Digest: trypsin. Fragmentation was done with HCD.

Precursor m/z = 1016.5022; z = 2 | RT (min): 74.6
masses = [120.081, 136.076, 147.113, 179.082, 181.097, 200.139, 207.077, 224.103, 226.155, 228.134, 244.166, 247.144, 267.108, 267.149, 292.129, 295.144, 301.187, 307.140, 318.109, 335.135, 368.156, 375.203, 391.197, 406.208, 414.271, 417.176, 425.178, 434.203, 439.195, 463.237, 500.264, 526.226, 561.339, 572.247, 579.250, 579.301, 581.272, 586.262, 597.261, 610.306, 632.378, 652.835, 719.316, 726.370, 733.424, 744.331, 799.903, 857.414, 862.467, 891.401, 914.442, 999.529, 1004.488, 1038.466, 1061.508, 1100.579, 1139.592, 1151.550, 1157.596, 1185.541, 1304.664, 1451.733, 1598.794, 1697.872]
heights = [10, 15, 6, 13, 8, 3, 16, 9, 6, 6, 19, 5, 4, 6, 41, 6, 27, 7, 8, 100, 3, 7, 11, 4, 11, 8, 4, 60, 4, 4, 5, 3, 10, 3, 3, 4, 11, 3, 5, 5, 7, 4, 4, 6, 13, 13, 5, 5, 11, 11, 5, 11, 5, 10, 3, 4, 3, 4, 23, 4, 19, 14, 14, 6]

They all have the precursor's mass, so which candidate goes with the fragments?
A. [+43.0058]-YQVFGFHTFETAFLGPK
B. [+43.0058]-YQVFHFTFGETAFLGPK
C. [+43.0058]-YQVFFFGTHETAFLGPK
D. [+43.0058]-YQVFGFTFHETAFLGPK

(C)
Matched fragment ions of the b and y series: 17 for A, 17 for B, 24 for C and 19 for D.

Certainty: 99%
Interpreted peaks: b2 (335.135), b3 (434.203), y3 (301.187), y11 (1157.596), y12 (1304.664), y2 (244.166), b1 (207.077), Imm-Y (136.076), y13 (1451.733), y14 (1598.794), a1 (179.082), y7 (733.424), b4 (581.272), y4 (414.271), y8 (862.467), y9 (999.529), Imm-F (120.081), y5 (561.339), b2-NH3 (318.109), b3-NH3 (417.176), y6 (632.378), internal QVF (375.203), a2 (307.140), y1 (147.113), y2-H2O (226.155), internal FF-CO (267.149), y15 (1697.872), internal QV (228.134), y13^2 (726.370), internal FF (295.144), y14^2 (799.903), y9^2 (500.264), internal VF (247.144), y12^2 (652.835), a3 (406.208), y10 (1100.579), y11^2 (579.301), internal HE (267.108), internal HETA (439.195), internal GTHE (425.178), y11-H2O (1139.592), internal THE (368.156), internal QV-CO (200.139)